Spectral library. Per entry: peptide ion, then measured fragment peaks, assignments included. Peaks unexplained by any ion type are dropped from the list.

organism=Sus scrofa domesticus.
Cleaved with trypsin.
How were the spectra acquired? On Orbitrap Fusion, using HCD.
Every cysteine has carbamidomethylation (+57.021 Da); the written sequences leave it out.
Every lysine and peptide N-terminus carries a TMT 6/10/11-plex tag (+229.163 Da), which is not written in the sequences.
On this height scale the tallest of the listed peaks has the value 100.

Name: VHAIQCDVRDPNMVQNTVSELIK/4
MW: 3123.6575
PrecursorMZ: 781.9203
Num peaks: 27
198.087 10 int. NT-H2O
216.098 8 int. NT
217.082 8 int. SE
230.170 41 tag ion
301.244 11 a1
327.129 8 int. DPN
329.238 18 b1
376.276 100 y1
389.742 9 b5²⁺
466.298 16 b2
489.360 93 y2
537.335 19 b3
545.614 21 b12³⁺
589.294 10 b13³⁺
602.444 40 y3
650.419 13 b4
654.856 7 b9²⁺
712.369 22 b10²⁺
731.486 18 y4
817.916 78 b12²⁺
818.518 86 y5
883.437 90 b13²⁺
917.585 16 y6
932.971 61 b14²⁺
997.000 25 b15²⁺
1053.533 21 b7
1095.542 9 b17-H2O²⁺
Estimated confidence: 99%

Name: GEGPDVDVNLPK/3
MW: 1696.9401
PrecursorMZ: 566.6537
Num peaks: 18
187.108 9 int. DV-CO
214.118 3 int. VN
215.102 6 int. DV
230.170 36 tag ion
237.168 14 y2²⁺
376.276 37 y1
416.234 11 b2
473.257 16 b3
473.329 100 y2
586.413 5 y3
667.324 3 b5-H2O
683.429 5 y4-NH3
685.336 65 b5
700.457 7 y4
784.403 7 b6
899.431 67 b7
998.500 6 b8
1112.543 8 b9
Estimated confidence: 99%

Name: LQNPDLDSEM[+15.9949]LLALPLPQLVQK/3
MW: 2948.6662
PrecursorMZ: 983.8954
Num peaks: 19
226.118 26 int. PQ
230.170 95 tag ion
277.085 12 int. EM[+15.9949]
339.202 25 int. LPQ
343.253 13 b1
364.116 13 int. SEM[+15.9949]
376.275 100 y1
471.307 29 b2
504.335 40 y2
585.356 48 b3
603.404 21 y3
716.486 19 y4
797.434 46 b5
910.517 43 b6
941.597 65 y6
1025.545 55 b7
1112.582 12 b8
1151.733 78 y8
1241.620 16 b9
Estimated confidence: 99%

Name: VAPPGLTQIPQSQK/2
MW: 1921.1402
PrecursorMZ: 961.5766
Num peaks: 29
230.170 56 tag ion
301.243 21 a1
329.238 46 b1
365.217 5 int. PPGL
372.280 11 a2
376.275 15 y1
400.276 62 b2
466.266 3 int. PPGLT
497.328 5 b3
504.334 5 y2
591.367 11 y3
594.324 9 int. PPGLTQ
610.356 3 int. PGLTQI
651.402 3 b5
713.418 3 y11²⁺
753.433 3 y12-NH3²⁺
761.943 34 y12²⁺
764.487 5 b6
798.465 3 y5-H2O
799.454 3 y5-NH3
816.477 100 y5
865.534 4 b7
929.559 11 y6
993.592 11 b8
1057.622 4 y7
1106.676 9 b9
1158.666 6 y8
1425.824 4 y11
1522.876 7 y12
Estimated confidence: 99%

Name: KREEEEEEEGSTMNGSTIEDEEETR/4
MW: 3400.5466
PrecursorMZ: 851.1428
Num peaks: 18
104.053 17 immonium M
230.170 21 tag ion
276.167 21 y2
663.292 44 y5
759.395 24 b8²⁺
778.321 52 y6
823.916 49 b9²⁺
886.937 36 b11-H2O²⁺
887.437 50 b11-NH3²⁺
895.944 35 b11²⁺
907.363 100 y7
937.463 53 b12-H2O²⁺
946.466 41 b12²⁺
946.969 53 b12²⁺+i
1011.988 37 b13²⁺
1020.452 34 y8
1121.493 24 y9
1265.551 18 y11
Estimated confidence: 99%